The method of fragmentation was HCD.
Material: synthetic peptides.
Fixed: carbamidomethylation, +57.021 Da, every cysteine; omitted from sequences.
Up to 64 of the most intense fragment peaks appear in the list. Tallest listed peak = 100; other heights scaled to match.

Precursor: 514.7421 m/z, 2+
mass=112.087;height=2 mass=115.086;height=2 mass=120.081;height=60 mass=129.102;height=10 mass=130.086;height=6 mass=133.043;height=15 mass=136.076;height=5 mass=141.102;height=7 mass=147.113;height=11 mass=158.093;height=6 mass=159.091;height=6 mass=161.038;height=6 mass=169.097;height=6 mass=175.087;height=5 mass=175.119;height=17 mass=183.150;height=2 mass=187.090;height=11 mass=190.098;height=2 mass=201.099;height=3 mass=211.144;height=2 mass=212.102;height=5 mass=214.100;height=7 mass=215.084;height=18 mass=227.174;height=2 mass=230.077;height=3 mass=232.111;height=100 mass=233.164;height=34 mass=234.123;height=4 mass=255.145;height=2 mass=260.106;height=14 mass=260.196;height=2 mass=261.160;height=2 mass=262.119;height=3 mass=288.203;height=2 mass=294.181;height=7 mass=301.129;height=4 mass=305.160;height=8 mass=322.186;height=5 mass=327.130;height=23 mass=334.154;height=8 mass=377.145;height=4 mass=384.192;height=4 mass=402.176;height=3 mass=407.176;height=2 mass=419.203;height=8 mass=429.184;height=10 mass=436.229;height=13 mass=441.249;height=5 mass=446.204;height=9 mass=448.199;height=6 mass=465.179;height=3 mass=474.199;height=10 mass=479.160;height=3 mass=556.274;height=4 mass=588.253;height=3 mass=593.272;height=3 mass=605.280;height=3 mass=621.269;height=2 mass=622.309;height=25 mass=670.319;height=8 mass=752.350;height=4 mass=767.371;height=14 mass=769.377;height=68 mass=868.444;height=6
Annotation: 112.09 is immonium R-NH3 | 120.08 is immonium F | 133.04 is a1 | 158.09 is y1-NH3 | 159.09 is immonium W | 175.12 is y1 | 232.11 is a2 | 234.12 is int NF-CO | 260.11 is b2 | 262.12 is int NF | 301.13 is int WN | 305.16 is y2-NH3 | 322.19 is y2 | 334.15 is int FW | 407.18 is b3 | 419.20 is y3-NH3 | 436.23 is y3 | 448.20 is int FWN | 605.28 is y4-NH3 | 622.31 is y4 | 752.35 is y5-NH3 | 769.38 is y5 | 868.44 is y6
What it could be:
#1 CVFWNFR 0.99
Theoretical neutral mass: 1027.4698 Da; Error: -0.2 ppm; Bond coverage: 6 of 6; Order not shown by the fragments: none